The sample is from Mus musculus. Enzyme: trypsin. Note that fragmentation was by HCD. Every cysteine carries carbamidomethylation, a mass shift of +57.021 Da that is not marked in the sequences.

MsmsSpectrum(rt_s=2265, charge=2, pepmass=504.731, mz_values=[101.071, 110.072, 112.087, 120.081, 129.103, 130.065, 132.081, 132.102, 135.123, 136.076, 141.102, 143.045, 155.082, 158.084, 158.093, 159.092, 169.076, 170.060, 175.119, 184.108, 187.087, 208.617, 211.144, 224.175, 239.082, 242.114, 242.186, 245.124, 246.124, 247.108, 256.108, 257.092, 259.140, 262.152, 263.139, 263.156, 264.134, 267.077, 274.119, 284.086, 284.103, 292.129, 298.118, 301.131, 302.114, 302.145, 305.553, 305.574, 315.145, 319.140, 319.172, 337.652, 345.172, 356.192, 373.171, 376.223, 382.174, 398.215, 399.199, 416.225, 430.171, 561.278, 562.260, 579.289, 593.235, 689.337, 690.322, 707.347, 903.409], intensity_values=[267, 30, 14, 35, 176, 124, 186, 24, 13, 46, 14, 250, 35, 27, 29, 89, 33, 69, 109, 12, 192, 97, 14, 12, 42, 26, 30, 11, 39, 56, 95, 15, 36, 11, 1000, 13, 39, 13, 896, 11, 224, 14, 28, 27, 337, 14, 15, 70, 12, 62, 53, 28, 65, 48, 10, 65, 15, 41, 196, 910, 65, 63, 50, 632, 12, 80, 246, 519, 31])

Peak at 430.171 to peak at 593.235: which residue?
The gap is 163.064, which matches tyrosine (Y), residue mass 163.063.

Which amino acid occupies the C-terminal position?
Arginine, i.e. R.

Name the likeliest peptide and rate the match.
DWQYPGSR
Estimated probability: 99%

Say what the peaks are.
immonium Q 101.071, immonium R-NH3 112.087, immonium Y 136.076, int(PG) 155.082, y1-NH3 158.093, immonium W 159.092, y1 175.119, y4++ 208.617, int(PGS) 242.114, y2-NH3 245.124, y2 262.152, int(QY-CO) 264.134, a2 274.119, b2-H2O 284.103, int(QY) 292.129, b2 302.114, y3-NH3 302.145, int(WQ) 315.145, y3 319.172, y6-H2O++ 345.172, y4-H2O 398.215, y4-NH3 399.199, y4 416.225, b3 430.171, y5-H2O 561.278, y5-NH3 562.260, y5 579.289, b4 593.235, y6-H2O 689.337, y6-NH3 690.322, y6 707.347

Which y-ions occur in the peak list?
y1, y2, y3, y4, y5 and y6.

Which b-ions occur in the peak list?
b2, b3 and b4.